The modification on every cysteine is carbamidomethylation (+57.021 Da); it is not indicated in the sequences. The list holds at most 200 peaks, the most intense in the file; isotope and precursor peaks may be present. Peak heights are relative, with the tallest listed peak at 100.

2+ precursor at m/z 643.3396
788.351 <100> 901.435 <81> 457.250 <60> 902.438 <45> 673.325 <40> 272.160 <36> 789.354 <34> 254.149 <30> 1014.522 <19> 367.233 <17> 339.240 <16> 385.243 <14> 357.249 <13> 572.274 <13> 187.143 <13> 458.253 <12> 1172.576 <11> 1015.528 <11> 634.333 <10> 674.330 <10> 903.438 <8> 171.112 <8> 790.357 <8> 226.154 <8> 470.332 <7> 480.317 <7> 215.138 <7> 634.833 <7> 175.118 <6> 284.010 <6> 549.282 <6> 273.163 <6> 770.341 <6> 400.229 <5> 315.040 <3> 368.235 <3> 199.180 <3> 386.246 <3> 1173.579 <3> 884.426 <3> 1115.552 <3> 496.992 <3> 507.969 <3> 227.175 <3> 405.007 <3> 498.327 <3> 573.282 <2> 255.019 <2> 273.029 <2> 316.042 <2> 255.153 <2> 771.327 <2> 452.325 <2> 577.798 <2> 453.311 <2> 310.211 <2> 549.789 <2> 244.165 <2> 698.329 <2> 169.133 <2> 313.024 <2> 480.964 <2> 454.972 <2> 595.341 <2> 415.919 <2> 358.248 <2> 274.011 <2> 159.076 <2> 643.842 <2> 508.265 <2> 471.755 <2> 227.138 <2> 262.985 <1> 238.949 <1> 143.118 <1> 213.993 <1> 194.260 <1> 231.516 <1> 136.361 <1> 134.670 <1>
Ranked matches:
1. LGTLLDTDGPQR | 99%
Modified residues: none
Molecular formula: C54H92N16O20
Monoisotopic mass: 1284.6674 Da
Cleavages seen: 10 of 11
Species: Homo sapiens
Order not shown by the fragments: P10-Q11
Ions assigned: y1 = 175.118 | y3 = 400.229 | y4 = 457.250 | y5 = 572.274 | y6 = 673.325 | y7 = 788.351 | y8 = 901.435 | y9 = 1014.522 | y11 = 1172.576 | b2 = 171.112 | b3 = 272.160 | b4 = 385.243 | b5 = 498.327 | y7-H2O = 770.341 | y7-NH3 = 771.327 | y10-H2O^2+ = 549.282 | y11-H2O^2+ = 577.798 | b3-H2O = 254.149 | b4-H2O = 367.233 | b5-H2O = 480.317 | b6-H2O = 595.341 | a2 = 143.118 | a3 = 244.165 | a4 = 357.249 | a5 = 470.332 | precursor-H2O^2+ = 634.333 | int(GT) = 159.076 | int(TL-CO) = 187.143 | int(LL-CO) = 199.180 | int(TL) = 215.138 | int(LL) = 227.175 | b3-H2O M+1 = 255.153 | b3 M+1 = 273.163 | a4 M+1 = 358.248 | b4-H2O M+1 = 368.235 | b4 M+1 = 386.246 | y4 M+1 = 458.253 | y5 M+1 = 573.282 | precursor-H2O^2+ M+1 = 634.833 | y6 M+1 = 674.330 | y7 M+1 = 789.354 | y7 M+2 = 790.357 | y8 M+1 = 902.438 | y8 M+2 = 903.438 | y9 M+1 = 1015.528 | y11 M+1 = 1173.579

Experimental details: The sample comes from Homo sapiens. Fragmentation: HCD.